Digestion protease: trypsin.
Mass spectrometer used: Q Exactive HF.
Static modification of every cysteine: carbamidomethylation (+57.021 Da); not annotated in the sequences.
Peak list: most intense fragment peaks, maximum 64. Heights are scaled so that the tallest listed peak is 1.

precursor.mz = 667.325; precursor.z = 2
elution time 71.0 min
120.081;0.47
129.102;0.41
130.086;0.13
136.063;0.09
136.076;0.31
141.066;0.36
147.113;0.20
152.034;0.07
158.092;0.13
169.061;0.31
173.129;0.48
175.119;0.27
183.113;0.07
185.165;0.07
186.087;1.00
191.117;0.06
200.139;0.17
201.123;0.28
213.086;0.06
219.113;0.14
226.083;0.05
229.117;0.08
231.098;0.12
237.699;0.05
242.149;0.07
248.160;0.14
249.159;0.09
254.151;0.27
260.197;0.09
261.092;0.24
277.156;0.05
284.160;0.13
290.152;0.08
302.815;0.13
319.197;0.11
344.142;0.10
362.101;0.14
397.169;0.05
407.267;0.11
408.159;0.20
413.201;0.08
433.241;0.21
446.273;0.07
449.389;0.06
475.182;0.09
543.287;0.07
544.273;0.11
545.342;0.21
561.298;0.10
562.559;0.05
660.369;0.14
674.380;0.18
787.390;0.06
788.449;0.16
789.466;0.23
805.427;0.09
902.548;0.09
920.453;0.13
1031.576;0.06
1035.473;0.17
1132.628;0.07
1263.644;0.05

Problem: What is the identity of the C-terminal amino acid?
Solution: Lysine (K)

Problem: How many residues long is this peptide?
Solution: The peptide has 12 residues.

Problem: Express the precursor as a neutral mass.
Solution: The value is 1332.635 Da, the product of (m/z − 1.00728) and 2.

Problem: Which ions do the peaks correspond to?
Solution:
147.113  y1+ +K
248.160  y2+ +T
319.197  y3+ +A
433.241  y4+ +N
561.298  y5+ +Q
674.380  y6+ +L
805.427  y7+ +M
920.453  y8+ +D
1035.473  y9+ +D
186.087  b2+ +AN
129.102  y1-H2O+
130.086  y1-NH3+
543.287  y5-H2O+
544.273  y5-NH3+
169.061  b2-NH3+
397.169  b4-NH3+
158.092  a2+
344.142  internal IDD
362.101  internal DDM
475.182  internal IDDM

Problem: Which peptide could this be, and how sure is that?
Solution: ANIDDMLQNATK - confident

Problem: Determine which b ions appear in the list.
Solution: b2.

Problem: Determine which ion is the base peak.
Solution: The peak at m/z 186.087 comes from b2+, that is, the first 2 residues (AN), charge 1+.